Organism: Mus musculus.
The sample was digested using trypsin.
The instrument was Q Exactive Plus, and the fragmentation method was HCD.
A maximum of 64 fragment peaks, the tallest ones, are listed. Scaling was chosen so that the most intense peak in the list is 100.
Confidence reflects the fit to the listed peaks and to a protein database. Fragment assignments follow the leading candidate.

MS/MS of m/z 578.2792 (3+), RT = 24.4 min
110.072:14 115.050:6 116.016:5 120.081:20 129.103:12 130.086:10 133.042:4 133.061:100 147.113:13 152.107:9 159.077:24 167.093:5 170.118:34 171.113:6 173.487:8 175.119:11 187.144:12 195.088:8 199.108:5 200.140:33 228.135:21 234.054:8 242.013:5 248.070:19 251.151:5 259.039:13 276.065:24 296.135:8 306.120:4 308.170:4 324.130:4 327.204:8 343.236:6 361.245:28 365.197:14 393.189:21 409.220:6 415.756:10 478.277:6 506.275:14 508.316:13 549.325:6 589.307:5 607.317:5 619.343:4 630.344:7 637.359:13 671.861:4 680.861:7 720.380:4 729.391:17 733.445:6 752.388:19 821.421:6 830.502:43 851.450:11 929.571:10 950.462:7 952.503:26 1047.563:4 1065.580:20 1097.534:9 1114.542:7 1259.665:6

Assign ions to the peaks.
y1 +K = 147.113 | y2 +K[hydroxyisobutyryl] = 361.245 | y3 +F = 508.316 | y4 +E = 637.359 | y5 +D = 752.388 | y6 +V = 851.450 | y7 +T = 952.503 | y8 +L = 1065.580 | y10 +GH = 1259.665 | y10²⁺ = 630.344 | y11²⁺ +T = 680.861 | y12²⁺ +P = 729.391 | b2 +DC[Carbamidomethyl] = 276.065 | y1-H2O = 129.103 | y1-NH3 = 130.086 | y2-H2O = 343.236 | y4-H2O = 619.343 | y8-H2O = 1047.563 | y11-H2O²⁺ = 671.861 | y12-H2O²⁺ = 720.380 | a2 = 248.070 | int. TGH = 296.135 | int. GHL = 308.170 | int. PTGH = 393.189 | int. TGHL = 409.220 | int. PTGHL = 506.275 | H immonium = 110.072 | F immonium = 120.081 | C(cam) immonium = 133.042

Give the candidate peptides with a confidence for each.
1. DC[Carbamidomethyl]PTGHLTVDEFK[hydroxyisobutyryl]K - 90%